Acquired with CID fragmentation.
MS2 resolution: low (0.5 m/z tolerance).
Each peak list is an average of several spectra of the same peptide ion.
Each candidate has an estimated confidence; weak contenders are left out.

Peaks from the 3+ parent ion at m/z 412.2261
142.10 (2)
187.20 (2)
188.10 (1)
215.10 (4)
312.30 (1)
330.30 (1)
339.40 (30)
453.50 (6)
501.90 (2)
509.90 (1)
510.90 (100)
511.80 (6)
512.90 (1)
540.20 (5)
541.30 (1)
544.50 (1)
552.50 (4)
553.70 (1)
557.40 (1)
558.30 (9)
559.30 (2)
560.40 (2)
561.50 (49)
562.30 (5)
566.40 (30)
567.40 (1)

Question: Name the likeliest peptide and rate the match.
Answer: LTDLDSRVTSK, 99%

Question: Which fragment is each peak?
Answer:
* 510.90 = y(9)++
* 561.50 = y(10)++
* 339.40 = y(6)++
* 558.30 = b(5)+
* 453.50 = y(8)++
* 540.20 = b(5)-H2O+
* 215.10 = b(2)+
* 552.50 = y(10)-H2O++
* 187.20 = a(2)+
* 559.30 = b(5)+ isotope
* 541.30 = b(5)-H2O+ isotope

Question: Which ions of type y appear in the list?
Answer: y6, y8, y9 and y10.

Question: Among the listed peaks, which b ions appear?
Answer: b2 and b5.

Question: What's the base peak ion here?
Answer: mz=510.90; ion=y(9)++; description=the last 9 residues (DLDSRVTSK), charge 2+